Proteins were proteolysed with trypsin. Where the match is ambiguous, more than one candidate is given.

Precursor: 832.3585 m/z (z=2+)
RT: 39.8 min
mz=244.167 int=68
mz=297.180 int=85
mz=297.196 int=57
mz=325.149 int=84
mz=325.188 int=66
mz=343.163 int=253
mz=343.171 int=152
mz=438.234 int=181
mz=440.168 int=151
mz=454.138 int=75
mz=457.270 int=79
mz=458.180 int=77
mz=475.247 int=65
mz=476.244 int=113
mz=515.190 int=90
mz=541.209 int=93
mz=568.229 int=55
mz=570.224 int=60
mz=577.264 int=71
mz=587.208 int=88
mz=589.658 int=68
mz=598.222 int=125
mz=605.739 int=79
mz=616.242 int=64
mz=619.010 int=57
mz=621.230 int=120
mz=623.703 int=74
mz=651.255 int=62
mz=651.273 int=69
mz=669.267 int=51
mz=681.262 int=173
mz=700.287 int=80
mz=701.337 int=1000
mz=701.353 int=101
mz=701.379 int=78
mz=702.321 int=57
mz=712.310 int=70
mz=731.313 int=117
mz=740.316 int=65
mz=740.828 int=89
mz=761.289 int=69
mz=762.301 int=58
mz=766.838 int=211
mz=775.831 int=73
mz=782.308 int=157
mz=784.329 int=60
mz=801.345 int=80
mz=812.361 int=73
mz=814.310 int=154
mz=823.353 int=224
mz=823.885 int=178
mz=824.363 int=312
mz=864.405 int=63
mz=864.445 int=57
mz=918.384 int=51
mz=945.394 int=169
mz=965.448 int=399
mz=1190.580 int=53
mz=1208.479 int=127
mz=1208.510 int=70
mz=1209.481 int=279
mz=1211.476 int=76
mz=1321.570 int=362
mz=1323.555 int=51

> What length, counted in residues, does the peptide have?
Its length is 13 residues.

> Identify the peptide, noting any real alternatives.
[Acetyl]-AAGTLY[Phospho]TYPENWR - very strong

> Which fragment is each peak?
475.247 = y3 | 701.337 = y5 | 864.405 = y6 | 965.448 = y7 | 1208.479 = y8 | 1321.570 = y9 | 740.316 = y11^2 | 775.831 = y12^2 | 343.163 = b4 | 731.313 = y11-H2O^2 | 766.838 = y12-H2O^2 | 325.149 = b4-H2O | 438.234 = b5-H2O | 681.262 = b6-H2O | 782.308 = b7-H2O | 823.353 = parent-H2O^2 | 515.190 = internal GTLY[Phospho] | 621.230 = internal LY[Phospho]TY

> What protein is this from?
Elongation factor 1-gamma (EEF1G, P26641), residues 2 to 14.

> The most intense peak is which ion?
The peak at m/z 701.337 belongs to y5, i.e. the last 5 residues (PENWR), charge 1+.